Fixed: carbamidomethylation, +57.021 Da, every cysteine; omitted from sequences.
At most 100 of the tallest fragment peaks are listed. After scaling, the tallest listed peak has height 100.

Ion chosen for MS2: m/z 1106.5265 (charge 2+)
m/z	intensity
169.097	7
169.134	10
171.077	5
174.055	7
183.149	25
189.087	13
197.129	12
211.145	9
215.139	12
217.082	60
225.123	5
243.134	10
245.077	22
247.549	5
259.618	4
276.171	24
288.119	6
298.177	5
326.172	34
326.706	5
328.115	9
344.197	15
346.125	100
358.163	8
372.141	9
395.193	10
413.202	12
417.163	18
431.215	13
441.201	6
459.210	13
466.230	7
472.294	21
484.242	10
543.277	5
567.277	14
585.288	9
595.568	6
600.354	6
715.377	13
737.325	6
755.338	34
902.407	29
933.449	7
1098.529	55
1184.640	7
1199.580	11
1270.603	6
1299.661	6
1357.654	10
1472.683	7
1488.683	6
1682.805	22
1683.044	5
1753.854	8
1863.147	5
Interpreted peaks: 755.338 y(6), 902.407 y(7) +F, 1098.529 y(9) +PV, 1199.580 y(10) +T, 1270.603 y(11) +A, 1357.654 y(12) +S, 1472.683 y(13) +D, 1682.805 y(15) +PI, 1753.854 y(16) +A, 217.082 b(2) +TD, 346.125 b(3) +E, 459.210 b(4) +I, 737.325 y(6)-H2O, 328.115 b(3)-H2O, 441.201 b(4)-H2O, 189.087 a(2), 431.215 a(4), 169.097 int(AP), 169.134 int(PV-CO), 183.149 int(PI-CO), 197.129 int(PV), 211.145 int(PI), 215.139 int(EI-CO), 225.123 int(EI-H2O), 243.134 int(EI), 245.077 int(DE), 276.171 int(FK), 298.177 int(TPV), 326.172 int(PID), 344.197 int(PVF), 358.163 int(DEI), 413.202 int(PIDS), 472.294 int(PVFK), 484.242 int(PIDSA), 585.288 int(PIDSAT), 600.354 int(PVFKGA)
Plausible peptides:
1. TDEIAPIDSATPVFKGADW[Dioxidation]F	high, 85%
Theoretical neutral mass: 2211.0372 Da
Explained intensity: 82%
Cleavages seen: 11 of 19
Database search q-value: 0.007
Source protein: NADH dehydrogenase [ubiquinone] iron-sulfur protein 3, mitochondrial (nuo-2, Q86NC2)
Taxon: Caenorhabditis elegans
Order taken from the database: T1-D2, P6-I7, P12-V13, K15-F20

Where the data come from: The sample originates from Caenorhabditis elegans. Sample details: strain: syp-4::ha(ie29); gfp::cosa-1(meIs8); genotype: HA-tagged SYP-4, GFP-tagged COSA-1; material: meiotic nuclei from germline; time: young adult (48 hours after L1); medium: peptone-enriched nematode growth medium with E. coli OP50; treatment: bait: anti-HA antibody (SYP-4::HA); extract: anti-HA immunoprecipitation, in-gel digestion. Protease: chymotrypsin.